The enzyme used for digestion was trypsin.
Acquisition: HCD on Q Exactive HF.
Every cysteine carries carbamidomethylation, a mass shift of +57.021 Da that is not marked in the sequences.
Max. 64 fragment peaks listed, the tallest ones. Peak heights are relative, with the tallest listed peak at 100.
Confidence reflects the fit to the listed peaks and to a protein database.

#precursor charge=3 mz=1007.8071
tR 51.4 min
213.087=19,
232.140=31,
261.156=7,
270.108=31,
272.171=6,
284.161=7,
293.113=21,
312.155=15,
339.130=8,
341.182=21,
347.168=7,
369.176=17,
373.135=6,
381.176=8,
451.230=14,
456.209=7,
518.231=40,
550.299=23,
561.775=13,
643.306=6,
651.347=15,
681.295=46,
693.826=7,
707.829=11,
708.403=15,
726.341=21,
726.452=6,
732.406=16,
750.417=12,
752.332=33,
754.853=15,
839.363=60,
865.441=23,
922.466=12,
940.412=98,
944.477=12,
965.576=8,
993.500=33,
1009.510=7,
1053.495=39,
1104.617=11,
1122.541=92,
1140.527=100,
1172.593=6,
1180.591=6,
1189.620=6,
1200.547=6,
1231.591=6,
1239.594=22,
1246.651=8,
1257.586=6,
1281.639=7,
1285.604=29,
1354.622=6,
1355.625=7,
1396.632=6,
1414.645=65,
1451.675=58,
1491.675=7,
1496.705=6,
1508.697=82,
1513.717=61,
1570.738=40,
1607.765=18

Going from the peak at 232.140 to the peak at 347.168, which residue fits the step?
A difference of 115.028 is observed; it matches asparagine (N) with deamidation, residue mass 115.027.

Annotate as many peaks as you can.
213.087  PD internal
232.140  y2
270.108  GPD internal
293.113  EY internal
312.155  PDV internal
347.168  y3
369.176  VGPD internal
373.135  DGAE internal
451.230  b4
518.231  y5
550.299  b5
561.775  b11(2+)
643.306  b12(2+)
651.347  b6
681.295  y6
707.829  b13(2+)
726.341  y14(2+)
732.406  b7-18
750.417  b7
752.332  y7
754.853  y15(2+)
839.363  y8
865.441  b8
922.466  b9
940.412  y9
993.500  b10
1053.495  y10
1122.541  b11
1140.527  y11
1239.594  y12
1285.604  b12
1354.622  y13
1355.625  y13 iso1
1396.632  b13-18
1414.645  b13
1451.675  y14
1491.675  y15-17
1508.697  y15
1513.717  b14
1570.738  b15
1607.765  y16

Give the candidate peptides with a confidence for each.
DVVHVTVDGAEYEVGPDVSITSAYGNN[Deamidated]GR
Confidence: secure, 98%
Alternative assignments: none in contention